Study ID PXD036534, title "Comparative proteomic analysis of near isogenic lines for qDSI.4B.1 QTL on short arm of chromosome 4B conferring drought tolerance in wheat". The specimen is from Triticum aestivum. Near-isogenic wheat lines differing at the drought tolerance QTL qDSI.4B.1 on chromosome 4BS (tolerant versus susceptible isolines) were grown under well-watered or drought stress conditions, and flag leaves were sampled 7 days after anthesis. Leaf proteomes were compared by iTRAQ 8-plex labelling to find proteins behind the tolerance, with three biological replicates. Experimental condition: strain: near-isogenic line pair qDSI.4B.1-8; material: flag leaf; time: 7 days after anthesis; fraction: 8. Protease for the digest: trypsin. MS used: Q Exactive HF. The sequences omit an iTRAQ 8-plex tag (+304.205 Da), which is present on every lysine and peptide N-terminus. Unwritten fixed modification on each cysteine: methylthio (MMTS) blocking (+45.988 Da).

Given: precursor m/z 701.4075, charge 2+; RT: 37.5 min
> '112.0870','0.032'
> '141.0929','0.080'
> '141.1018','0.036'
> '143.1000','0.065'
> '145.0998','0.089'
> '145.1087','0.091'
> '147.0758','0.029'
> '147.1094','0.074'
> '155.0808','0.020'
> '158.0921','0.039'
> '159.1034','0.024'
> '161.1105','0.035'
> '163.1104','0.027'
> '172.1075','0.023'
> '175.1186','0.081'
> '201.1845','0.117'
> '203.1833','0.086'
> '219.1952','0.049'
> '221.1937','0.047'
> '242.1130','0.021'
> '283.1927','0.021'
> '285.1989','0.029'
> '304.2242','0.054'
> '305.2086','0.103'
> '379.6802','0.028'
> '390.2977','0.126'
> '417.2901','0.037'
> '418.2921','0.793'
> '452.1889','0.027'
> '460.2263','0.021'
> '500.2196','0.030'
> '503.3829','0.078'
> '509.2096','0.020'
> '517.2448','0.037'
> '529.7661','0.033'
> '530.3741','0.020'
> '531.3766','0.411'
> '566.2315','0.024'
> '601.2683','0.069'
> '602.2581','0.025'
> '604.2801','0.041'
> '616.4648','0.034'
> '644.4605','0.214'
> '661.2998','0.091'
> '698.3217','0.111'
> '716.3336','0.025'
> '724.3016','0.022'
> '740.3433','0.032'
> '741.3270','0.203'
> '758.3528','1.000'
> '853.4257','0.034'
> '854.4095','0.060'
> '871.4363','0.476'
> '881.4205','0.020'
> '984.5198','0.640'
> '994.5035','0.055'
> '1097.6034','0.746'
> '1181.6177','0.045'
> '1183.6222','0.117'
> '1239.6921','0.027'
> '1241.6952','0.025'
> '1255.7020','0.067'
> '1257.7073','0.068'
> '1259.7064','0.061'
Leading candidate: LILPGSGGGGGGR - secure
Monoisotopic mass: 1400.8043 Da; Backbone bonds with an ion: 8 of 12; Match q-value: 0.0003; Measured neutral mass: 1400.800 Da
Labelled peaks:
- 112.0870: Imm-R-NH3
- 155.0808: PG internal
- 158.0921: y1-NH3
- 175.1186: y1
- 242.1130: PGS internal
- 379.6802: y10²⁺
- 390.2977: a1
- 418.2921: b1
- 460.2263: y6
- 500.2196: y7-NH3
- 503.3829: a2
- 517.2448: y7
- 531.3766: b2
- 604.2801: y8
- 616.4648: a3
- 644.4605: b3
- 661.2998: y9
- 740.3433: y10-H2O
- 741.3270: y10-NH3
- 758.3528: y10
- 853.4257: y11-H2O
- 854.4095: y11-NH3
- 871.4363: y11
- 984.5198: y12